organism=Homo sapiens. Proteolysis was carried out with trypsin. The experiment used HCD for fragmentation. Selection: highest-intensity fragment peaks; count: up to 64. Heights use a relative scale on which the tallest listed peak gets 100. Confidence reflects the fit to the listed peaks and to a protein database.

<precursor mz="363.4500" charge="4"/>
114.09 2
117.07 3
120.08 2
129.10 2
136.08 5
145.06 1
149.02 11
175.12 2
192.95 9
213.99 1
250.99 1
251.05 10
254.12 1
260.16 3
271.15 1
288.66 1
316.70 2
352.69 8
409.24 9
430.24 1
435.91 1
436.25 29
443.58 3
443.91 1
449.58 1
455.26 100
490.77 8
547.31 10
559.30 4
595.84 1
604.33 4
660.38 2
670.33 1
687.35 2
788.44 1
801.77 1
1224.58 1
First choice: SGGRLYLQTRGSR [90%]
PTMs: none
Molecular formula: C60H103N23O19
Precursor error: -6.3 ppm
Explained intensity: 74%
Backbone bonds with an ion: 8 of 12
Organism: Homo sapiens
Precursor neutral mass: 1449.771 Da
Stretches of unproven order: G3-R4, T9-S12
Peak annotations:
117.07 a2
136.08 imm(Y)
145.06 b2
175.12 y1
271.15 internal GGR
288.66 y5^2
352.69 y6^2
409.24 y7^2
436.25 y11^3
455.26 y12^3
490.77 y8^2
547.31 y9^2
559.30 y5-NH3
687.35 y6-NH3